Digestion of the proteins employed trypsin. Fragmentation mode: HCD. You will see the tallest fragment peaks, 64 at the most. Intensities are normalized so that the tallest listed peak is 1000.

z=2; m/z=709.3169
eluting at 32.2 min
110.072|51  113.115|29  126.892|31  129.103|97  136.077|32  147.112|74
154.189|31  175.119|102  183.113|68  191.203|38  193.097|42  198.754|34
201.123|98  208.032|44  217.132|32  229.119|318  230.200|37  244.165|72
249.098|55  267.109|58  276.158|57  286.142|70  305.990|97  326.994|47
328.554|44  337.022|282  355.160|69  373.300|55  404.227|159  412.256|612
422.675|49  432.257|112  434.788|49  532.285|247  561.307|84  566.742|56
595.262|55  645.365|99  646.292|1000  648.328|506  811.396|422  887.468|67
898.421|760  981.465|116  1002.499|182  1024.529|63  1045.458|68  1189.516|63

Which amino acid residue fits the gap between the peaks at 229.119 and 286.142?
The match is glycine (G): gap 57.023, residue mass 57.021.

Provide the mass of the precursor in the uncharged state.
The expression (m/z − 1.00728) × 2 evaluates to 1416.619 Da.

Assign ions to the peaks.
898.421: y7, 648.328: y5, 811.396: y6, 229.119: b2, 981.465: y8-CH4SO, 432.257: y3, 201.123: a2, 129.103: y1-H2O, 561.307: y4, 147.112: y1, 286.142: b3, 355.160: b4-H2O, 1045.458: y8, 1189.516: y10, 276.158: y2, 566.742: y9++, 595.262: y10++, 136.077: Imm-Y

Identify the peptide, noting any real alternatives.
LDGSM[+15.9949]SYSEREK (0.99)

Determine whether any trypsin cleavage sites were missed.
Missed sites: 1, after R10.